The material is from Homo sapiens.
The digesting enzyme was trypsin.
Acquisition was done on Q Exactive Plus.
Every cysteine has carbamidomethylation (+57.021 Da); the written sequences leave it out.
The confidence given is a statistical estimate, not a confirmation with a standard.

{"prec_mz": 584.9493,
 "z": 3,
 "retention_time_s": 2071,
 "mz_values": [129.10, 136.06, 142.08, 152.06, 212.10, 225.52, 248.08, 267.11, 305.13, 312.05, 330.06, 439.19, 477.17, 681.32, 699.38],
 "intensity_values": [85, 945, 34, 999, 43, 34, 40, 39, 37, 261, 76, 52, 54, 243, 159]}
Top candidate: HETALEMQNPNLNNK (probable, 90%)
Cleavages seen: 4 of 14; Protein match: Serine protease FAM111B (FAM111B, Q6SJ93); Taxon: Homo sapiens; Precursor neutral mass: 1751.826 Da; Residues whose order the peaks leave open: H1-E2, T3-A4, L5-E6, M7-N9, P10-K15
Peak labels: [(699.38, "y6+"), (267.11, "b2+"), (439.19, "b4+"), (681.32, "b6+"), (129.10, "y1-H2O+")]